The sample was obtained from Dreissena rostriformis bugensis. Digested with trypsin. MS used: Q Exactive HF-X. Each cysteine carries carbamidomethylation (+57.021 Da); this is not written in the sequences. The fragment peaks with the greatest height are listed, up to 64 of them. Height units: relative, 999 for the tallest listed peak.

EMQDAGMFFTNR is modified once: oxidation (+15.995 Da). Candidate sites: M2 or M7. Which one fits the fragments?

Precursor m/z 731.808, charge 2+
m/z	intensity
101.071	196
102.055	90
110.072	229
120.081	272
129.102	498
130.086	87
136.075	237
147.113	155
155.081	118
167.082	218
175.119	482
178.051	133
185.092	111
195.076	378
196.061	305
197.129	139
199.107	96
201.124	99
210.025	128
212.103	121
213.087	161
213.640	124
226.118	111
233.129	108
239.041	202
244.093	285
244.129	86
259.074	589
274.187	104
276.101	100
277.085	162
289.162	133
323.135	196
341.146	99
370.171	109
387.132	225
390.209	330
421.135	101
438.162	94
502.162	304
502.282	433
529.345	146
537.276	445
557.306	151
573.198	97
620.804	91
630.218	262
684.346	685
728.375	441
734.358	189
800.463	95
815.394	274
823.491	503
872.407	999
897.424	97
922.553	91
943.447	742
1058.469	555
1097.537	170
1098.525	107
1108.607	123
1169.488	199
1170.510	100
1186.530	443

Answer: M2 (EM[Oxidation]QDAGMFFTNR). Checked against y(7) at 872.407, y(8) at 943.447 and y(9) at 1058.469: M2 fits, no fit for M7.

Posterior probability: 0.99
Interpreted peaks: y(1) +R = 175.119; y(2) +N = 289.162; y(3) +T = 390.209; y(4) +F = 537.276; y(5) +F = 684.346; y(7) +GM = 872.407; y(8) +A = 943.447; y(9) +D = 1058.469; y(10) +Q = 1186.530; b(2) +EM[Oxidation] = 277.085; b(2)-64 = 213.087; b(2)-18 = 259.074; b(3)-64 = 341.146; b(3)-18 = 387.132; b(4)-18 = 502.162; b(5)-18 = 573.198; b(6)-18 = 630.218; a(1) = 102.055; QD internal = 244.093; M[Oxidation]Q internal = 276.101; Q immonium = 101.071; F immonium = 120.081